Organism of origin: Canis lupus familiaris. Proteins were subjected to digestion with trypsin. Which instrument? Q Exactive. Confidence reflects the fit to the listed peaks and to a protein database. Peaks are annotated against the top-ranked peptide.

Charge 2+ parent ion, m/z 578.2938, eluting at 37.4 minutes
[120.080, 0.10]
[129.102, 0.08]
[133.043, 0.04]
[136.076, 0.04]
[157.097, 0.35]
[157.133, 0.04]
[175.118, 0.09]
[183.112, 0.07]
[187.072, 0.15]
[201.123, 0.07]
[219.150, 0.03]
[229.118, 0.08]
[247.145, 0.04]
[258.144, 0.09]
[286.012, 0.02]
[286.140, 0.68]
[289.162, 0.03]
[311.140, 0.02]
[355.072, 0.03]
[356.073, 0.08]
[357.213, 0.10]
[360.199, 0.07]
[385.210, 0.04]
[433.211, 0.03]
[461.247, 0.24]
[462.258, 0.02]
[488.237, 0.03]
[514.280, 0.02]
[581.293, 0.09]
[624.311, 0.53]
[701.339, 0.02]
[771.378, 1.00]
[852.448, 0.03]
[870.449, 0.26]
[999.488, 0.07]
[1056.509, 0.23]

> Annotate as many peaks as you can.
y1 +R at 175.118, y2 +N at 289.162, y3 +A at 360.199, y4 +T at 461.247, y5 +Y at 624.311, y6 +F at 771.378, y7 +V at 870.449, y8 +E at 999.488, y9 +G at 1056.509, b2 +VG at 157.097, b3 +E at 286.140, b4 +V at 385.210, a2 at 129.102, a3 at 258.144, a4 at 357.213, internal GE at 187.072, internal EV-CO at 201.123, internal VF-CO at 219.150, internal EV at 229.118, internal VF at 247.145, internal FY at 311.140, internal GEVF at 433.211, immonium F at 120.080, immonium Y at 136.076

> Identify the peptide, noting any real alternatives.
VGEVFYTANR (very strong, 99%)

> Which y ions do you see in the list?
y1, y2, y3, y4, y5, y6, y7, y8 and y9.

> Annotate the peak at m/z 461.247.
The peak at m/z 461.247 belongs to y4, i.e. the last 4 residues (TANR), charge 1+.

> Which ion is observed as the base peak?
The ion at m/z 771.378 is y6, corresponding to the last 6 residues (FYTANR), charge 1+.

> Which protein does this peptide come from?
Choline transporter-like protein (SLC44A4, A0A8I3NPI6), residues 134 to 143.